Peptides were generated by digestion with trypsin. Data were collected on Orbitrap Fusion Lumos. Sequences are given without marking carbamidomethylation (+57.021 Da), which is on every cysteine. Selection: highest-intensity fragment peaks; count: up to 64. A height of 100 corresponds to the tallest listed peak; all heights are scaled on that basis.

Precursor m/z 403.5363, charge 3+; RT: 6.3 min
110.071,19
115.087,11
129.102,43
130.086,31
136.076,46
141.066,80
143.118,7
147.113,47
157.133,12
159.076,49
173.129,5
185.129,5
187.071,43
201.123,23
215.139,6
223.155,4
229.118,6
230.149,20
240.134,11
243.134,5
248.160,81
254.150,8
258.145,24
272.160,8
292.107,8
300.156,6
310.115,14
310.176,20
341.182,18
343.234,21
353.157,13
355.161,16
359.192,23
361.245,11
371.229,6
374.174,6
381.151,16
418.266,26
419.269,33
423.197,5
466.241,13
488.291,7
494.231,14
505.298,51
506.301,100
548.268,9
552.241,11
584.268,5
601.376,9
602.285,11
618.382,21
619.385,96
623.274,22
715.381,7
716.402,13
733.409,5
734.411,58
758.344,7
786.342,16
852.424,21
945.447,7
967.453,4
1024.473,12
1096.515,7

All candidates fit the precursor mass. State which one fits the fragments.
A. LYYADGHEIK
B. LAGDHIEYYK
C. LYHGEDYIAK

B fits best.

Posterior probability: 0.99
Fragment assignments: 147.11: y(1) +K; 310.18: y(2) +Y; 602.29: y(4) +EY; 852.42: y(6) +HI; 967.45: y(7) +D; 1024.47: y(8) +G; 185.13: b(2) +LA; 494.23: b(5) +GDH; 129.10: y(1)-H2O; 130.09: y(1)-NH3; 584.27: y(4)-H2O; 157.13: a(2); 466.24: a(5); 110.07: H immonium; 136.08: Y immonium